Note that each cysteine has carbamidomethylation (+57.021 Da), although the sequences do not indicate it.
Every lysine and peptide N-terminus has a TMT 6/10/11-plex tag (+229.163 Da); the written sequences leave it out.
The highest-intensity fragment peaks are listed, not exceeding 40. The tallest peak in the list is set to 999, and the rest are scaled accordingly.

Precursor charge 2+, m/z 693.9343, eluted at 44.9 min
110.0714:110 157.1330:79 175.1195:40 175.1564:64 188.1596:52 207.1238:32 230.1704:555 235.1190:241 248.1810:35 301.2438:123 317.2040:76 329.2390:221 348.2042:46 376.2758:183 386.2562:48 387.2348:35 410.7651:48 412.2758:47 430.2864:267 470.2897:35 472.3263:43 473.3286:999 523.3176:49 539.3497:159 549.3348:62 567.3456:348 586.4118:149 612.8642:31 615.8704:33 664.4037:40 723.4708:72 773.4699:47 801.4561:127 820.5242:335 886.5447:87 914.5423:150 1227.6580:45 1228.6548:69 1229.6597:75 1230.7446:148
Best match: VTHPHLPK (very strong, 99%)
PTMs: only the fixed ones
Elemental formula: C59[13C]8H109N15[15N]2O14
Theoretical neutral mass: 1385.8549 Da
Intensity explained: 81%
Backbone bonds with an ion: 7 of 7
Residues whose order the peaks leave open: none
Peak labels: immonium H = 110.07 | int(HP-CO) = 207.12 | tag ion = 230.17 | int(HP) = 235.12 | a1 = 301.24 | b1 = 329.24 | int(PHL) = 348.20 | y1 = 376.28 | y5++ = 410.77 | b2-H2O = 412.28 | b2 = 430.29 | y2 = 473.33 | a3 = 539.35 | b3-H2O = 549.33 | b3 = 567.35 | y3 = 586.41 | b4 = 664.40 | y4 = 723.47 | b5 = 801.46 | y5 = 820.52 | a6 = 886.54 | b6 = 914.54

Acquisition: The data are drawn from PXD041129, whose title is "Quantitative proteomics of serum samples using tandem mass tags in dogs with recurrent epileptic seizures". Taxonomy: Canis lupus. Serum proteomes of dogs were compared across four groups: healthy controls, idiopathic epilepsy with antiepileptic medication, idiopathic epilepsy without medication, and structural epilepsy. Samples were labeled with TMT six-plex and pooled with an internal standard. The peptides result from digestion with trypsin. Acquisition was done on Q Exactive.